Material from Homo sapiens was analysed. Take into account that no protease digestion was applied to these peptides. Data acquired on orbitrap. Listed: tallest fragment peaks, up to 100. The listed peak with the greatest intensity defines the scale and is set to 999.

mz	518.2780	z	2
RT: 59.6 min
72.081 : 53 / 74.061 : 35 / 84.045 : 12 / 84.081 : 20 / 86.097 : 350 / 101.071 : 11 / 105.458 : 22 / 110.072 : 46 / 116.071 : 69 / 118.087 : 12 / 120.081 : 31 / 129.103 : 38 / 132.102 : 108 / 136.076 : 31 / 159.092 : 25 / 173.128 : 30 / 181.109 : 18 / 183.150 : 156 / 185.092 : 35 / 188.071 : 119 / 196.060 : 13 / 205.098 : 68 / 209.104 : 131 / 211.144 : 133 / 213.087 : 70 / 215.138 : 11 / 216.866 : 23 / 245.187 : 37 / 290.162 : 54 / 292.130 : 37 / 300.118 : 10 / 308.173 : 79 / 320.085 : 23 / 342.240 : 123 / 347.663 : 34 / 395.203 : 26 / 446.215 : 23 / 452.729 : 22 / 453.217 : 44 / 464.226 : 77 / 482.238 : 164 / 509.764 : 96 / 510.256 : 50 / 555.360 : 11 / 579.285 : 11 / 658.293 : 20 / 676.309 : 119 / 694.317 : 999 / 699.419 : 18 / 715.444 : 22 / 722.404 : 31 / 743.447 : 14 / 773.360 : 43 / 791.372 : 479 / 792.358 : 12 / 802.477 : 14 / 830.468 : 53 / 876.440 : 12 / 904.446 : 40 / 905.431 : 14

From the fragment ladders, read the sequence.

A precursor at m/z 518.2780 with charge 2+ means a neutral mass of 1034.541 Da.

y series, reading in from the C-terminus, initial value water plus a proton (19.018):
y1 132.102: +113.084 = L/I
y2 245.187: +113.085 = L/I
y3 342.240: +97.053 = P
Last y ion to MH+: 693.31 = an unassigned stretch

Reading the b ions from the N-terminus, with a proton (1.007) as the start:
b2 209.104: +208.097 = possibly A + H (order not shown)
b3 308.173: +99.069 = V
b4 395.203: +87.030 = S
b5 482.238: +87.035 = S
b6 579.285: +97.047 = P
b7 694.317: +115.032 = D
b8 791.372: +97.055 = P
b9 904.446: +113.074 = L/I
Last b ion to whole peptide (MH+, less water): 113.09 = L/I

These steps get as far as [208.097 Da]VSSPDPLL, leaving the gaps open. Mass does not tell L from I, so L stands for either.

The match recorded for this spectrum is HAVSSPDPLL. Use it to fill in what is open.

HA accounts for the 208.097 gap (calc. 208.096).
The peptide's calculated mass is 1034.540 Da.

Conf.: firm
Peak assignments: 72.081 [immonium V] | 86.097 [immonium L/I] | 110.072 [immonium H] | 132.102 [y1] | 181.109 [a2] | 183.150 [int. PL-CO] | 185.092 [int. SP] | 209.104 [b2] | 211.144 [int. PL] | 213.087 [int. PD] | 245.187 [y2] | 290.162 [b3-H2O] | 300.118 [int. SPD] | 308.173 [b3] | 342.240 [y3] | 347.663 [b7(2+)] | 395.203 [b4] | 452.729 [b9(2+)] | 464.226 [b5-H2O] | 482.238 [b5] | 509.764 [precursor-NH3(2+)] | 579.285 [b6] | 676.309 [b7-H2O] | 694.317 [b7] | 773.360 [b8-H2O] | 791.372 [b8] | 904.446 [b9]